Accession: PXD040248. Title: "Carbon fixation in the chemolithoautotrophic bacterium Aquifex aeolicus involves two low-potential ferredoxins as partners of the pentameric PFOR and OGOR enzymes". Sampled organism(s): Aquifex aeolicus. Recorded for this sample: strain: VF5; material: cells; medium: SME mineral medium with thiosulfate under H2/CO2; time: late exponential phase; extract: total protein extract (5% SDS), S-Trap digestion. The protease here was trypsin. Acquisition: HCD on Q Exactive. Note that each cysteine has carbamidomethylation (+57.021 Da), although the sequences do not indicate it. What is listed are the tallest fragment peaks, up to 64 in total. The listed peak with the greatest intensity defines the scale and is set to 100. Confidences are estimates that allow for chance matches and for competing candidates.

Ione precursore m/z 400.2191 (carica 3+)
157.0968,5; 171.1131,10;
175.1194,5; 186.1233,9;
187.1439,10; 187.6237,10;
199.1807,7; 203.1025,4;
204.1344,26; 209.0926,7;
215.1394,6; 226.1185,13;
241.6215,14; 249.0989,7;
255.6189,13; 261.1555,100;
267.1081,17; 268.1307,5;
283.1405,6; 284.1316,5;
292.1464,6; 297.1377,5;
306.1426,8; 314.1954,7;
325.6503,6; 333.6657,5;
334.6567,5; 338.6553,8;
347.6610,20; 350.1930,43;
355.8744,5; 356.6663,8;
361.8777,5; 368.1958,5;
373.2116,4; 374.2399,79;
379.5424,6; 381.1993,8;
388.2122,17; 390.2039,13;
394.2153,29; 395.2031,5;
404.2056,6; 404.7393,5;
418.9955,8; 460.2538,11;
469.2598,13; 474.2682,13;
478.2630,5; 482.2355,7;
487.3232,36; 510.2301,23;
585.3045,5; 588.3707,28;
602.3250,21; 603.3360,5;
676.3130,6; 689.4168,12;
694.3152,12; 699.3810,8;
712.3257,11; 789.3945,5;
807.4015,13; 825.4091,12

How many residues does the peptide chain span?
11 residues.

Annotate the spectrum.
204.1344 [y2 +GK], 261.1555 [y3 +G], 374.2399 [y4 +I], 187.6237 [y4(2+)], 487.3232 [y5 +I], 588.3707 [y6 +T], 689.4168 [y7 +T], 478.2630 [y9(2+) +EH], 361.8777 [y10(3+) +K], 510.2301 [b4], 255.6189 [b4(2+)], 306.1426 [b5(2+) +T], 712.3257 [b6 +T], 356.6663 [b6(2+)], 825.4091 [b7 +I], 186.1233 [y2-18], 404.7393 [y8-18(2+)], 469.2598 [y9-18(2+)], 226.1185 [b2-18], 297.1377 [b5-18(2+)], 694.3152 [b6-18], 347.6610 [b6-18(2+)], 807.4015 [b7-18], 404.2056 [b7-18(2+)], 482.2355 [a4], 394.2153 [prec-18(3+)], 171.1131 [IG internal], 187.1439 [TI-28 internal], 203.1025 [TT internal], 215.1394 [TI internal], 249.0989 [EH-18 internal], 267.1081 [EH internal], 395.2031 [KEH internal]

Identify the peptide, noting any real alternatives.
DKEHTTIIGGK
Reliability: 0.99